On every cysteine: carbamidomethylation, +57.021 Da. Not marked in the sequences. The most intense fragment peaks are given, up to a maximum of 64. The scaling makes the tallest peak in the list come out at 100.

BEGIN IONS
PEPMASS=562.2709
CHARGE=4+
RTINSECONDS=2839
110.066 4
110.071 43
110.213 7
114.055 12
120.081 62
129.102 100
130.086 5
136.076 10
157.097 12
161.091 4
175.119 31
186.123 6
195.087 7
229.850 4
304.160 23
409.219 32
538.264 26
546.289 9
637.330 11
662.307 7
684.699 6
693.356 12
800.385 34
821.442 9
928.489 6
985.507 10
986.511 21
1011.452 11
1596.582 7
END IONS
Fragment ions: y1 +R = 175.119 | y3 +SF = 409.219 | y4 +E = 538.264 | y5 +V = 637.330 | y6 +Y = 800.385 | y7 +K = 928.489 | y8 +G = 985.507 | b1 +[Acetyl]-A = 114.055 | internal-GK = 186.123 | internal-HG = 195.087 | immonium H = 110.071 | immonium F = 120.081 | immonium Y = 136.076
Proposed peptides:
1. [Acetyl]-ASSMRSLFSDHGKYVESFR (0.90)
Mods: acetylation on the N-terminus; Formula: C98H148N28O31S; Precursor mass error: -1.8 ppm; Backbone bonds with an ion: 8 of 18; Stretches of unproven order: S2-H11, S17-F18

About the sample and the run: Sample organism: Homo sapiens. The proteins underwent trypsin digestion. Precursor fragmentation: HCD.